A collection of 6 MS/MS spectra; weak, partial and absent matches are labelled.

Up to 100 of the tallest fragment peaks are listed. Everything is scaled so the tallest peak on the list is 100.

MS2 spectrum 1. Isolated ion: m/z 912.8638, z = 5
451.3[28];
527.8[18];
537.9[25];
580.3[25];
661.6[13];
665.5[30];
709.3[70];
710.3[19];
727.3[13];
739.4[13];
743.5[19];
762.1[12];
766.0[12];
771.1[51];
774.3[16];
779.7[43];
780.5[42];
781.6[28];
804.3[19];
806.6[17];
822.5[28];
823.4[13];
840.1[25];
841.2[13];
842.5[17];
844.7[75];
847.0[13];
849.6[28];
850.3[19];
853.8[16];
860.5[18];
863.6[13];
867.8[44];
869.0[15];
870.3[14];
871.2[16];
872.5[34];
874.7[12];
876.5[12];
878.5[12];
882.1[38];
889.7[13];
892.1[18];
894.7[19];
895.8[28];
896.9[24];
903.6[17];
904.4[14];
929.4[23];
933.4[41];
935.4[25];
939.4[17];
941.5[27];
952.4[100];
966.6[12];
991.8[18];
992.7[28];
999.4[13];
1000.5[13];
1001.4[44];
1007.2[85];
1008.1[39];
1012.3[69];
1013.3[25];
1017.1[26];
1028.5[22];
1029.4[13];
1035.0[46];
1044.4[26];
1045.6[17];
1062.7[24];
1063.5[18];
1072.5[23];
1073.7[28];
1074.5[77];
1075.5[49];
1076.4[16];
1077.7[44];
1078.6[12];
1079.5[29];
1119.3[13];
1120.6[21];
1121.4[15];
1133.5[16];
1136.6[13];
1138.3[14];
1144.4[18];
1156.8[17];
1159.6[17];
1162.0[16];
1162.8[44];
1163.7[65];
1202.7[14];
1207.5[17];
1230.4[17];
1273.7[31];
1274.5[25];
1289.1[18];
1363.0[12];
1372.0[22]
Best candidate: (+304.21)-SLSFTTMQEQTFGGEEEEQIIEENK(+304.21)NEIEEK(+304.21) with an M+1 precursor (prob. 98%)
Mods: a TMTpro tag on the N-terminus, a TMTpro tag on K25 and a TMTpro tag on K31; Bond coverage: 13 of 30; Observed mass: 4559.283 Da (M+1 peak); Order taken from the database: S1-F4, Q8-E9, G14-I20, I21-E27
What each peak is: 952.4 (y(19)+++); 709.3 (y(3)); 1035.0 (y(21)+++); 1001.4 (y(20)+++); 1077.7 (y(22)+++); 933.4 (y(18)+++); 451.3 (y(1)); 822.5 (y(4)); 941.5 (b(6)); 580.3 (y(2)); 1072.5 (b(7)); 710.3 (y(3) isotope); 1289.1 (b(20)++); 739.4 (b(4)); 823.4 (y(4) isotope)

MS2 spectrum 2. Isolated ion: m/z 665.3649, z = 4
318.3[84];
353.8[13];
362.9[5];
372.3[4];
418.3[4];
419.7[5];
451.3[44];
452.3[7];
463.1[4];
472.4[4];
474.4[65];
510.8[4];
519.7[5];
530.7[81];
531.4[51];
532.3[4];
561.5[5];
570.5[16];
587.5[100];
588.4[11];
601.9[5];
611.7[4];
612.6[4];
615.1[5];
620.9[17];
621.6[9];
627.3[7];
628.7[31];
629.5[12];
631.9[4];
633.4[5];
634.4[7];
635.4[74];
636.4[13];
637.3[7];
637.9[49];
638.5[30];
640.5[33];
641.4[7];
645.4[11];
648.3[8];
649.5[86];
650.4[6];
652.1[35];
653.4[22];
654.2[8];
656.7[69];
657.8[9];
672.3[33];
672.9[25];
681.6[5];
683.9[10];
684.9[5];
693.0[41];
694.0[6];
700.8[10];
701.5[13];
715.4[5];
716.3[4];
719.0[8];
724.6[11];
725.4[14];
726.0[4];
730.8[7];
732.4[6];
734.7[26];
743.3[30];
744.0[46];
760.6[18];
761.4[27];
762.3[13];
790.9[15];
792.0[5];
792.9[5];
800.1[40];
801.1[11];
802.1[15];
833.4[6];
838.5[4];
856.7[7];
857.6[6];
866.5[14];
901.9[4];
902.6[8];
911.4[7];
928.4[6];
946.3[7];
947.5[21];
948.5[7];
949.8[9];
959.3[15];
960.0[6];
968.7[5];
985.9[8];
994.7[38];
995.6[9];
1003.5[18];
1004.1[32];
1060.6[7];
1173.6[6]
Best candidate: (+304.21)-INTQWLLTSGTTEANAW(+15.99)K(+304.21) (prob. 75%)
Observed mass: 2657.430 Da
What each peak is: 649.5 (y(9)++); 635.4 (y(2)-H2O); 451.3 (y(1)); 693.0 (y(10)++); 800.1 (y(12)++); 994.7 (b(16)-H2O++); 743.3 (y(11)++); 761.4 (b(4)); 653.4 (y(2)); 947.5 (b(5)); 1003.5 (b(16)++); 760.6 (b(11)++); 620.9 (y(8)++); 570.5 (y(7)++); 802.1 (b(12)-H2O++); 790.9 (y(12)-H2O++); 959.3 (b(15)-H2O++); 866.5 (b(13)-H2O++); 636.4 (y(2)-H2O isotope); 762.3 (b(4) isotope); 724.6 (y(3)); 683.9 (y(10)-H2O++); 949.8 (y(14)++); 654.2 (y(2) isotope); 1060.6 (b(6)); 948.5 (b(5) isotope); 452.3 (y(1) isotope); 1173.6 (b(7)); 633.4 (b(3)); 418.3 (b(1)); 838.5 (y(4))

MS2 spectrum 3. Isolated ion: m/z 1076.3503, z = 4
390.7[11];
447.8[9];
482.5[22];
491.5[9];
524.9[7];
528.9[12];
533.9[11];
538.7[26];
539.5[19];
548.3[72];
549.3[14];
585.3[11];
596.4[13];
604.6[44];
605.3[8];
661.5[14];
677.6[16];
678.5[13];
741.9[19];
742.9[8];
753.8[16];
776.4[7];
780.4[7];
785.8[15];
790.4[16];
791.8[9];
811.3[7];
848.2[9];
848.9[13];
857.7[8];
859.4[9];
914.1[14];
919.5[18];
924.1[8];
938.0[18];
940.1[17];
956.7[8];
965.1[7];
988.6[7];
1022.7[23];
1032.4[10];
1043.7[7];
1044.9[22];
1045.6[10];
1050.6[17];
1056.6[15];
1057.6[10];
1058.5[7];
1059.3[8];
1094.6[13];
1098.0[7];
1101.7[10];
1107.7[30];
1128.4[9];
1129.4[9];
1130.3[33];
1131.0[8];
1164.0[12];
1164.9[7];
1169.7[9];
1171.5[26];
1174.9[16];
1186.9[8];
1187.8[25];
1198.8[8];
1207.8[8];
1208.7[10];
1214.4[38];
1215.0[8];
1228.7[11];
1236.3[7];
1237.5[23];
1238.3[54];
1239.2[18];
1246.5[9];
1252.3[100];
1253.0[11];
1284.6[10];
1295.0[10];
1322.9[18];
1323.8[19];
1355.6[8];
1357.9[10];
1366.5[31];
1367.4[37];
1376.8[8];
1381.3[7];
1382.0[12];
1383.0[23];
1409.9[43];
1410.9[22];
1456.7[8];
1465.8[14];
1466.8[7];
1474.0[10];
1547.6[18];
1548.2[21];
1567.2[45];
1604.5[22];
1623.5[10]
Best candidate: (+304.21)-GPHLANSILFQSSGLTN(+0.98)GIIEEK(+304.21)DIHEELPK(+304.21) with an M+2 precursor (prob. 90%)
Mods: a TMTpro tag on the N-terminus, deamidation on N17, a TMTpro tag on K23 and a TMTpro tag on K31; Bond coverage: 20 of 30; Observed mass: 4301.372 Da (M+2 peak); Order taken from the database: G1-H3, L4-A5, G14-L15, T16-G18, E21-K23, P30-K31
What each peak is: 548.3 (y(2)); 604.6 (b(9)++); 1409.9 (y(20)++); 1214.4 (b(28)+++); 1366.5 (y(19)++); 1044.9 (b(24)+++ or y(12)++); 741.9 (b(11)++); 1322.9 (y(18)++); 1547.6 (y(22)++); 919.5 (y(5)); 1050.6 (b(18)++); 790.4 (y(4)); 1056.6 (y(6)); 549.3 (y(2) isotope); 661.5 (y(3)); 914.1 (b(15)++); 596.4 (b(3)); 1094.6 (b(8)); 528.9 (y(6)++); 1164.0 (b(20)++); 390.7 (b(5)++); 1057.6 (y(6) isotope); 1474.0 (y(21)++); 1284.6 (y(8)); 491.5 (b(7)++); 447.8 (b(6)++); 1169.7 (y(7)); 1207.8 (b(9)); 780.4 (b(5))

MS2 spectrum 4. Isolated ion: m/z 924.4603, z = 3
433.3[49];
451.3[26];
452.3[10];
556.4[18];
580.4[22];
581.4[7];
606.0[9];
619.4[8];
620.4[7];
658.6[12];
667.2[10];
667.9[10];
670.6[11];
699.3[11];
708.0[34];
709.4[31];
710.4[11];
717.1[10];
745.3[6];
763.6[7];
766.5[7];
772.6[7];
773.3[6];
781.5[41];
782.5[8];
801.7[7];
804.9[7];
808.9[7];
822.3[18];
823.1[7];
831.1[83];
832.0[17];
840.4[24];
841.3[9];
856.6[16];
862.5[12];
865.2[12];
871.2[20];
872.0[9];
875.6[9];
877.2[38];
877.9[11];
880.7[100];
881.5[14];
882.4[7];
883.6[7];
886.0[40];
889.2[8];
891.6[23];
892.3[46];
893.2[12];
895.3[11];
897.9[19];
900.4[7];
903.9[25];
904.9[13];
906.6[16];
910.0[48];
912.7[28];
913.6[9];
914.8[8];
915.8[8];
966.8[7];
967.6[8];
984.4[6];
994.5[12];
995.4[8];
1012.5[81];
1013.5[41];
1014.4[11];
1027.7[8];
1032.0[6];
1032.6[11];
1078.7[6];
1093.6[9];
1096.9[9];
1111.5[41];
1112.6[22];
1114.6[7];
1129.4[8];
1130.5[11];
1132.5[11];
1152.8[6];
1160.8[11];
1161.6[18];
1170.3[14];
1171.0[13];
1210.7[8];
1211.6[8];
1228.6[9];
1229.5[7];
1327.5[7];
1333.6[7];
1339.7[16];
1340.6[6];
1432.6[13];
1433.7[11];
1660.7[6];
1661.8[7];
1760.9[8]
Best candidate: (+304.21)-QPSQNDSANSVEVVN(+0.98)GMEEK(+304.21) (prob. 98%)
Mods: a TMTpro tag on the N-terminus, deamidation on N15 and a TMTpro tag on K20; Error: +0.5 ppm; Bond coverage: 13 of 19; Observed mass: 2770.359 Da; Order taken from the database: P2-Q4, N5-A8, N15-G16
What each peak is: 880.7 (b(14)++); 831.1 (b(13)++); 1012.5 (y(6)); 433.3 (b(1)); 781.5 (b(12)++); 1111.5 (y(7)); 1013.5 (y(6) isotope); 708.0 (b(11)-H2O++); 709.4 (y(3)); 451.3 (y(1)); 840.4 (y(4)); 580.4 (y(2)); 1112.6 (y(7) isotope); 556.4 (y(7)++); 1339.7 (y(9)); 1170.3 (y(19)++); 1432.6 (b(11)); 994.5 (y(6)-H2O); 670.6 (y(9)++); 1132.5 (b(8)); 1433.7 (b(11) isotope); 710.4 (y(3) isotope); 717.1 (b(11)++); 452.3 (y(1) isotope); 1093.6 (y(7)-H2O); 841.3 (y(4) isotope); 606.0 (y(8)++); 1228.6 (b(9)-H2O); 1210.7 (y(8)); 1211.6 (y(8) isotope); 772.6 (b(12)-H2O++); 1114.6 (b(8)-H2O); 1661.8 (b(13) isotope); 581.4 (y(2) isotope); 1333.6 (b(10)); 763.6 (y(11)++); 966.8 (b(16)++); 1340.6 (y(9) isotope); 1660.7 (b(13)); 1032.0 (b(17)++); 745.3 (b(4))

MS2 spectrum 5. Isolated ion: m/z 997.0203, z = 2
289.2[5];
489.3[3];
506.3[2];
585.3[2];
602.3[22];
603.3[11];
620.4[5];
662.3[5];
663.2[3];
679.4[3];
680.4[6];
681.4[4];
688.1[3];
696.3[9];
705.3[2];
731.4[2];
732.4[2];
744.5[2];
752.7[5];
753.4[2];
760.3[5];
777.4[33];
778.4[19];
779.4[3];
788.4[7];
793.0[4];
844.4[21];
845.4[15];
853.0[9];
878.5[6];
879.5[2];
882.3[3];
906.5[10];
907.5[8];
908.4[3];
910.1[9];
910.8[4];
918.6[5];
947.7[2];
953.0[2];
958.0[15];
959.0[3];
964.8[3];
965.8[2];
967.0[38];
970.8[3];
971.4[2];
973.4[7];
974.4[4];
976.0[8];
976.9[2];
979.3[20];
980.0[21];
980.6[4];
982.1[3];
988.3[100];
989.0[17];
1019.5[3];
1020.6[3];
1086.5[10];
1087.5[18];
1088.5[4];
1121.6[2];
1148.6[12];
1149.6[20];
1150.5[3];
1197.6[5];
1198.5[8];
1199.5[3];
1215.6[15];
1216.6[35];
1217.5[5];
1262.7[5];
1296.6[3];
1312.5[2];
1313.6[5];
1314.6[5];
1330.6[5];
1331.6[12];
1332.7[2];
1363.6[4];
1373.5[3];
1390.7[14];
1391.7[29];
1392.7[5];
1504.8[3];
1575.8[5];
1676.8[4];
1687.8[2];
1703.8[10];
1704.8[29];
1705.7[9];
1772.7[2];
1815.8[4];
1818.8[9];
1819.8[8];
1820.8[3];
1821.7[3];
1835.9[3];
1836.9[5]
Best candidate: (+304.21)-SN(+0.98)RDELELELAENR (prob. 85%)
Mods: a TMTpro tag on the N-terminus and deamidation on N2; Error: +8.8 ppm; Bond coverage: 11 of 13; Observed mass: 1992.026 Da; Order taken from the database: S1-R3
What each peak is: 988.3 (precursor-H2O++); 1704.8 (b(12)); 1391.7 (b(9)); 602.3 (y(5)); 844.4 (y(7)); 1149.6 (b(7)); 778.4 (b(4)); 1215.6 (y(10)); 845.4 (y(7) isotope); 603.3 (y(5) isotope); 1086.5 (y(9)); 910.1 (b(13)++); 1818.8 (b(13)); 1705.7 (b(12) isotope); 853.0 (b(12)++); 696.3 (b(9)++); 1198.5 (y(10)-NH3); 1819.8 (b(13) isotope); 973.4 (y(8)); 289.2 (y(2)); 1197.6 (y(10)-H2O); 1262.7 (b(8)); 1575.8 (b(11)); 1313.6 (y(11)-NH3); 1392.7 (b(9) isotope); 760.3 (b(4)-H2O); 1330.6 (y(11)); 974.4 (y(8) isotope); 1363.6 (a(9)); 1676.8 (a(12)); 1504.8 (b(10)); 779.4 (b(4) isotope); 1020.6 (b(6)); 1199.5 (y(10)-NH3 isotope); 1150.5 (b(7) isotope); 585.3 (y(5)-NH3); 1687.8 (b(12)-NH3); 731.4 (y(6))

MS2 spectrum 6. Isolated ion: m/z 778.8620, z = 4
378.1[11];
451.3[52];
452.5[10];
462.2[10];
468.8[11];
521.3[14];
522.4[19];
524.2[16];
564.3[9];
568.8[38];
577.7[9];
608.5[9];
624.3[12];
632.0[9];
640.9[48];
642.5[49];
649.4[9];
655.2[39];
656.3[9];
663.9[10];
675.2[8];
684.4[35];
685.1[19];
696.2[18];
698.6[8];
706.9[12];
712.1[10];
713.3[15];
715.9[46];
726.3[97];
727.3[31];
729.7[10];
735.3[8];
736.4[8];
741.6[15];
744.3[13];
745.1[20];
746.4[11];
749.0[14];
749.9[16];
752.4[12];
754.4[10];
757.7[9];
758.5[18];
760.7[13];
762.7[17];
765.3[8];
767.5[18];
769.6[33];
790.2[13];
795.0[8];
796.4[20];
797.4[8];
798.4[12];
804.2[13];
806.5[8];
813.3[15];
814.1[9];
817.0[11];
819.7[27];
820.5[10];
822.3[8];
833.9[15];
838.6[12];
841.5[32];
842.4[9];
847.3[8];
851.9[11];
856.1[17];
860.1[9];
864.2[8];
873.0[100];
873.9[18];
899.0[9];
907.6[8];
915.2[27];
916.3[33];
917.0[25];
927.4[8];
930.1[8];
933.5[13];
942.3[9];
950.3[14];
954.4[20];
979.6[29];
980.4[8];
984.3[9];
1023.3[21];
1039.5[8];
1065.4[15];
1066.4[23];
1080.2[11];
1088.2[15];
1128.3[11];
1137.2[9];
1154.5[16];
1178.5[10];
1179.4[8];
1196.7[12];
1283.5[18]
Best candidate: (+304.21)-SEQSSMSIEFGQESPEQSLAMDFSR with an M+1 precursor (prob. 99%)
Mods: a TMTpro tag on the N-terminus; Bond coverage: 14 of 24; Observed mass: 3111.419 Da (M+1 peak); Order taken from the database: S1-E2, S5-M6, S7-I8, G11-Q12, P15-S18, D22-R25
What each peak is: 873.0 (b(13)++); 726.3 (y(6)); 642.5 (b(9)++); 640.9 (y(11)++); 715.9 (b(10)++); 655.2 (y(5)); 684.4 (y(12)++); 916.3 (b(14)++); 841.5 (y(15)++); 727.3 (y(6) isotope); 979.6 (y(17)++); 915.2 (y(16)++); 954.4 (b(6)); 1283.5 (b(9)); 524.2 (y(4)); 1154.5 (b(8)); 749.0 (y(13)++); 521.3 (b(2)); 649.4 (b(3)); 656.3 (y(5) isotope); 1137.2 (b(18)++); 736.4 (b(4)); 806.5 (b(5)-NH3); 864.2 (b(13)-H2O++)

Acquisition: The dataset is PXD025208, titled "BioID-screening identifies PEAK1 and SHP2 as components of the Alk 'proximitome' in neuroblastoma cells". Sampled organism(s): Homo sapiens. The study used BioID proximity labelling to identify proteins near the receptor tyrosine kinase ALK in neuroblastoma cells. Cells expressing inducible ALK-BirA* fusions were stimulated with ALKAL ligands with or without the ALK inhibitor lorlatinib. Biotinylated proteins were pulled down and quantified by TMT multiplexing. The sample: strain: neuroblastoma cell line expressing inducible ALK-BirA*; material: cells; extract: streptavidin pull-down of biotinylated proteins. Protein digestion was performed with trypsin. For these measurements the instrument was Orbitrap Fusion Lumos and fragmentation was done by CID. The fragment scans are low resolution (about ±0.5 m/z).